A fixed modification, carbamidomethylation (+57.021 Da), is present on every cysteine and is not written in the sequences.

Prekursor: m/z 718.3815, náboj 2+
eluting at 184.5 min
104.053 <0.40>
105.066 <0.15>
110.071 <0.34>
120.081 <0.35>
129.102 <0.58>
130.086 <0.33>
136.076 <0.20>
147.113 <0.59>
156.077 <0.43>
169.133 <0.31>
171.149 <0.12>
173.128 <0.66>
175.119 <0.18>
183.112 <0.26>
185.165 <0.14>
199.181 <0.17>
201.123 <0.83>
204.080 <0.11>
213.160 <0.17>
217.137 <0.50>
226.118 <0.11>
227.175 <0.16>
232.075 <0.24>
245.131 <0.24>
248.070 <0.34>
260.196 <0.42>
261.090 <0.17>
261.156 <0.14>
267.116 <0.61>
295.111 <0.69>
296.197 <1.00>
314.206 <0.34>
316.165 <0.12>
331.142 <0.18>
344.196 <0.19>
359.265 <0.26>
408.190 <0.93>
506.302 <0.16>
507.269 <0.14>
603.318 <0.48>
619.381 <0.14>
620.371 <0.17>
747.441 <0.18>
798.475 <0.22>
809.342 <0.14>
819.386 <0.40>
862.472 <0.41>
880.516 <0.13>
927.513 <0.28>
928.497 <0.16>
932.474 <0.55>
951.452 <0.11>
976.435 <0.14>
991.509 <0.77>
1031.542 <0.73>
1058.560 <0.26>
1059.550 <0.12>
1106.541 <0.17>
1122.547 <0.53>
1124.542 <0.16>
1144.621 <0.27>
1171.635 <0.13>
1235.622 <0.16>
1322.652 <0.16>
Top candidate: ISLMEDQLM(ox)VLK
Probability correct: 99%
PTMs: oxidation on M9
Mass error: +1.5 ppm
Measured neutral mass: 1434.748 Da
Interpreted peaks: y1 147.113, y2 260.196, y3 359.265, y4 506.302, y5 619.381, y6 747.441, y7 862.472, y8 991.509, y9 1122.547, y10 1235.622, y11 1322.652, b2 201.123, b3 314.206, y1-H2O 129.102, y1-NH3 130.086, y7-CH4SO 798.475, y8-CH4SO 927.513, y10-CH4SO 1171.635, b2-H2O 183.112, b3-H2O 296.197, a2 173.128, M immonium 104.053

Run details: Source species: Homo sapiens. Recorded for this sample: material: peripheral blood mononuclear cell nuclear extract; treatment: none (nuclear proteome); extract: nuclear extract, FASP digest; method: label-free, SAX fractionation; fraction: SAX pH 6. Fragment ions were generated by HCD.